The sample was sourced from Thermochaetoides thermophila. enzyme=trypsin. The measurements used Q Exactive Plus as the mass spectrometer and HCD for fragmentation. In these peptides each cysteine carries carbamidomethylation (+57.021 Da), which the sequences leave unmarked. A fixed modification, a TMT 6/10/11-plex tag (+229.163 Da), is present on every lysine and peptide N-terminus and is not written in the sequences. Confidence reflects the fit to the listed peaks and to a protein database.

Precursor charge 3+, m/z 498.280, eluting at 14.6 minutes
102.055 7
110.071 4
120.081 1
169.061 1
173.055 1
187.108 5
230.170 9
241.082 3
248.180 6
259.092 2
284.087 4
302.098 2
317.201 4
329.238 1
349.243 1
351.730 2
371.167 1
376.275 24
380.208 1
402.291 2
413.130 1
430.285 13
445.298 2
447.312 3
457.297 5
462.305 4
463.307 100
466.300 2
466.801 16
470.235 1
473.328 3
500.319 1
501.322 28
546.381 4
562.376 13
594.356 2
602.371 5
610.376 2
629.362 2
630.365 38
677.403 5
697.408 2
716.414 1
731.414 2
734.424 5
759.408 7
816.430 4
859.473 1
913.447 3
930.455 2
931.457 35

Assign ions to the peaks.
{"y1": 376.275, "y2": 463.307, "y3": 562.376, "y4": 677.403, "y5": 734.424, "b1": 317.201, "b2": 430.285, "b3": 501.322, "b4": 630.365, "b5": 759.408, "b6": 816.430, "b7": 931.457, "y2-H2O": 445.298, "y5-H2O": 716.414, "b7-H2O": 913.447, "a2": 402.291, "a3": 473.328, "a4": 602.371, "a5": 731.414, "GD internal": 173.055, "VS internal": 187.108, "EE-H2O internal": 241.082, "EE internal": 259.092, "EGD-H2O internal": 284.087, "EGD internal": 302.098, "imm(E)": 102.055, "intact tag": 230.170}

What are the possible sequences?
SLAEEGDVSK 99%

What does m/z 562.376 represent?
For m/z 562.376, the assignment is y3: the last 3 residues (VSK), charge 1+.

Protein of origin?
Putative GTP-binding protein (CTHT_0004810, G0RXZ2, Chaetomium thermophilum), residues 190 to 199.